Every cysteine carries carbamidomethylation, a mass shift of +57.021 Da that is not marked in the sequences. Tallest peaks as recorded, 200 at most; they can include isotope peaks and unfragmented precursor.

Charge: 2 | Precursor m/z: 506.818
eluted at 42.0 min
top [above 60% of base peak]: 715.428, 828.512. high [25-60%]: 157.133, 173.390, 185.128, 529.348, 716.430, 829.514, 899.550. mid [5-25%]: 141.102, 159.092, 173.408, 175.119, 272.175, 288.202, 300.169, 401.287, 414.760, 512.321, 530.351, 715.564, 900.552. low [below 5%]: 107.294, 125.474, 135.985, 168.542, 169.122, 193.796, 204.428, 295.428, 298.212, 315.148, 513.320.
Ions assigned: a2 = 157.133 | imm W = 159.092 | y1 = 175.119 | b2 = 185.128 | internal LW-CO = 272.175 | y2 = 288.202 | b3 = 298.212 | internal LW = 300.169 | internal WQ = 315.148 | y3 = 401.287 | y6^2+ = 414.760 | y4-NH3 = 512.321 | y4 = 529.348 | y4 M+1 = 530.351 | y5 = 715.428 | y5 M+1 = 716.430 | y6 = 828.512 | y6 M+1 = 829.514 | y7 = 899.550 | y7 M+1 = 900.552
Suggested sequence: LALWQILR (0.99)
Formula: C49H81N13O10; Theoretical neutral mass: 1011.6229 Da; Bond coverage: 7 of 7; Protein match: Daunorubicin/doxorubicin resistance ATP-binding protein DrrA (drrA2, A0A0D8FUL0); Residues: 181-188; Measured neutral mass: 1011.621 Da

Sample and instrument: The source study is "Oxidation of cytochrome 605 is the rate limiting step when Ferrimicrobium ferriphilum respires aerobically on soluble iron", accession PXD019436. The analysed material came from Ferrimicrobium acidiphilum DSM 19497. Sample details: run type: fraction series; strain: DSM 19497; material: cells; fraction: basic reverse phase fraction 06. The peptides come from proteins digested with trypsin. The mass spectrometer used was Orbitrap Fusion, with HCD as the fragmentation method.